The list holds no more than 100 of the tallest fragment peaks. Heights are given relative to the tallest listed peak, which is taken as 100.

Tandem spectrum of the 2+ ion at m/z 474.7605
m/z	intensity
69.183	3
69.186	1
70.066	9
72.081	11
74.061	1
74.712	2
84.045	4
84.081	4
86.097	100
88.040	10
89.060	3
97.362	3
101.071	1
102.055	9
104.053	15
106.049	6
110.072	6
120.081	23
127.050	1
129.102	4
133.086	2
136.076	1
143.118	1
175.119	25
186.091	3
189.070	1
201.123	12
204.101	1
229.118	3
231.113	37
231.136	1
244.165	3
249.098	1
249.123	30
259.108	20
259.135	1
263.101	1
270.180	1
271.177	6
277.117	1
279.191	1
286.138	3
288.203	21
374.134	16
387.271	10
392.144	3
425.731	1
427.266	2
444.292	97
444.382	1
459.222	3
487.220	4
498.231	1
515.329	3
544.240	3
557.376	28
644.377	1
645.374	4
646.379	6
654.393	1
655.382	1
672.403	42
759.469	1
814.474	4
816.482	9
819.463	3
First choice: EFDLGVLR
Match confidence: 99%
Modified residues: none
Theoretical neutral mass: 947.5076 Da
Mass error: -1.2 ppm
Explained intensity: 77%
Backbone bonds with an ion: 6 of 7
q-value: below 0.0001
Neutral mass: 947.506 Da
Explained peaks: 175.12 (y1) | 288.20 (y2) | 387.27 (y3) | 444.29 (y4) | 557.38 (y5) | 279.19 (y5(2+)) | 672.40 (y6) | 277.12 (b2) | 392.14 (b3) | 271.18 (y2-NH3) | 427.27 (y4-NH3) | 654.39 (y6-H2O) | 655.38 (y6-NH3) | 259.11 (b2-H2O) | 374.13 (b3-H2O) | 487.22 (b4-H2O) | 544.24 (b5-H2O) | 102.06 (a1) | 249.12 (a2) | 201.12 (int(DL-CO)) | 229.12 (int(DL)) | 263.10 (int(FD)) | 270.18 (int(LGV)) | 286.14 (int(DLG)) | 72.08 (imm V) | 84.05 (imm E-H2O) | 86.10 (imm L/I) | 88.04 (imm D) | 120.08 (imm F)

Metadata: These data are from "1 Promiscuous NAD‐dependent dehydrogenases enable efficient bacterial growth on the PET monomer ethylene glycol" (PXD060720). The specimen is from Paracoccus denitrificans SD1. Recorded for this sample: material: cells. Proteins were subjected to digestion with trypsin. Which instrument and fragmentation? Orbitrap Exploris 480 and HCD.